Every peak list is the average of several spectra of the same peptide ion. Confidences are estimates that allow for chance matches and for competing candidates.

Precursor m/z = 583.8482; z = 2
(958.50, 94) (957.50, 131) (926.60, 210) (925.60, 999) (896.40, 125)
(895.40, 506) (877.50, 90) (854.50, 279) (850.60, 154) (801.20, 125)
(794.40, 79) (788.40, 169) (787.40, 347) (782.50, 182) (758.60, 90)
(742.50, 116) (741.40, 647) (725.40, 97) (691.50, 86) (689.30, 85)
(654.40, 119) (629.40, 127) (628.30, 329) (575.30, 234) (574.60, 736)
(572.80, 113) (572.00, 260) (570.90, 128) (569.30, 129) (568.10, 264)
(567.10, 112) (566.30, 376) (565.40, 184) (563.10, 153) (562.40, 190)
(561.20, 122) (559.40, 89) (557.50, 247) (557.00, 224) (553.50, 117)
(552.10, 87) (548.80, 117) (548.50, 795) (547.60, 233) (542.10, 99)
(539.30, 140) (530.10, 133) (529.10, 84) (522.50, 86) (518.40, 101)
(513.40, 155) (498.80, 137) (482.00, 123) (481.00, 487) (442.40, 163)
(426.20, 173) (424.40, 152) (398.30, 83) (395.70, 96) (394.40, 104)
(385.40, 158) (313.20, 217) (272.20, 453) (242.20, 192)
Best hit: IQAIIDAGIPR (secure, 99%)
Modified residues: none; Molecular formula: C52H91N15O15; Theoretical neutral mass: 1165.6819 Da; Cleavages seen: 8 of 10; Protein's organism: Schizosaccharomyces pombe
Fragment annotation:
  272.20 y2
  385.40 y3
  442.40 y4
  513.40 y5
  628.30 y6
  741.40 y7
  854.50 y8
  925.60 y9
  242.20 b2
  313.20 b3
  426.20 b4
  539.30 b5
  654.40 b6
  725.40 b7
  782.50 b8
  895.40 b9
  877.50 b9-H2O
  398.30 a4
  574.60 prec-H2O(2+)
  629.40 y6 isotope
  742.50 y7 isotope
  896.40 b9 isotope
  926.60 y9 isotope

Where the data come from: Taxon: Schizosaccharomyces pombe. MS/MS fragmentation: CID. The fragment scans are low resolution (about ±0.5 m/z).